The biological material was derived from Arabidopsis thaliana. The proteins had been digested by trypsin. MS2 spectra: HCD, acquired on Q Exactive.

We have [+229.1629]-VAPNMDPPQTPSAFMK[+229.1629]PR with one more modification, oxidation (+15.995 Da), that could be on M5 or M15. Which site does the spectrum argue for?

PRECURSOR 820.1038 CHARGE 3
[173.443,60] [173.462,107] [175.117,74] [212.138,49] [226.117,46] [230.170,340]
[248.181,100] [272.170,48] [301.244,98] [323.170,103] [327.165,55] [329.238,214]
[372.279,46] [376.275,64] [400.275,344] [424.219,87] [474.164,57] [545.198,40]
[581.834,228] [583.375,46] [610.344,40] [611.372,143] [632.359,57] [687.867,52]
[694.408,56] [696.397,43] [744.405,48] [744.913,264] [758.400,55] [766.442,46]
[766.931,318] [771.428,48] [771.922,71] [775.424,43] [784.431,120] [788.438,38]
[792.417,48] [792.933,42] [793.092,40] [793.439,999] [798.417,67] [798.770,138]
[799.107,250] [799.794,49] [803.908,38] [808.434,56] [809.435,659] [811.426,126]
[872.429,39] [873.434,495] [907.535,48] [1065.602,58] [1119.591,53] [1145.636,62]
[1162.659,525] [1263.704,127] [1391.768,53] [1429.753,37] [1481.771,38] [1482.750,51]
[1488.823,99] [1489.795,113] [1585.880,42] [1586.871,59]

The position is M5, as in [+229.1629]-VAPNM[+15.9949]DPPQTPSAFMK[+229.1629]PR. The evidence from y12^2 at 793.439, b6 at 873.434 and y8 at 1162.659 fits M5 and not M15.

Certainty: 99%
Peaks accounted for:
- y1, 175.117
- int PQ, 226.117
- tag ion, 230.170
- y2, 272.170
- a1, 301.244
- int PPQ, 323.170
- int PQT, 327.165
- b1, 329.238
- a2, 372.279
- b2, 400.275
- int PPQT, 424.219
- int PNM[+15.9949]D, 474.164
- y8^2, 581.834
- a4, 583.375
- b4, 611.372
- y9^2, 632.359
- y10-NH3^2, 687.867
- b5-CH4SO, 694.408
- y10^2, 696.397
- y11^2, 744.913
- b5, 758.400
- y12-H2O^2, 784.431
- y12^2, 793.439
- prec-CH4SO^3, 798.770
- prec-CH4SO^3 iso1, 799.107
- b6-CH4SO, 809.435
- b6, 873.434
- y5, 907.535
- y7, 1065.602
- y8-NH3, 1145.636
- y8, 1162.659
- y9, 1263.704
- y10, 1391.768
- y11, 1488.823
- y12, 1585.880
- y12 iso1, 1586.871